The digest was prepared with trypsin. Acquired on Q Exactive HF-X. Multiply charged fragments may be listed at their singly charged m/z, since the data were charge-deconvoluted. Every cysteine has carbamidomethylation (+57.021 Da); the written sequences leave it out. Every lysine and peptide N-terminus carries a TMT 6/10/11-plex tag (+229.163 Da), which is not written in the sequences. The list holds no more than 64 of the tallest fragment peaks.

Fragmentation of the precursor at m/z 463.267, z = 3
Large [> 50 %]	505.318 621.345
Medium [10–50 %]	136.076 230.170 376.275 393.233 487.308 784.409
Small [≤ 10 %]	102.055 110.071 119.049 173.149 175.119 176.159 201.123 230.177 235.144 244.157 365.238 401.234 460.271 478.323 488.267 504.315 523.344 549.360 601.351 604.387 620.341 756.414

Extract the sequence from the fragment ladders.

The neutral mass is 1386.779 Da for the 3+ precursor at m/z 463.267.

y series, read from the C-terminus, starting from water plus a proton (19.018):
y1 376.275: +357.257 = K(+229.16)
y2 505.318: +129.043 = E
y3 604.387: +99.069 = V
The whole peptide (MH+) lies 783.40 above the last y ion, matching an unassigned stretch

Starting from a proton (1.007), the b series reads from the N-terminus:
b1 393.233: +392.226 = Y with the terminal +229.16
b3 621.345: +228.112 = a gap that may be D + L/I, or E + V, or M + P (this step gives no order)
b4 784.409: +163.064 = Y
Delta mass, final b ion to full peptide (MH+ minus water): 585.37 = an unassigned stretch

That gives Y<228.112>YVEK; these steps do not settle the rest.

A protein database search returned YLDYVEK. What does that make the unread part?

LD weighs 228.111, for the gap of 228.112.
Peptide mass: 1386.780 Da (calculated).

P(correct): 0.98
Assigned peaks: y1 = 376.275, y2 = 505.318, y3 = 604.387, b1 = 393.233, b3 = 621.345, b4 = 784.409, y2-H2O = 487.308, y2-H2O++ = 244.157, a1 = 365.238, a2 = 478.323, a4 = 756.414, Imm-E = 102.055, Imm-Y = 136.076, whole tag = 230.170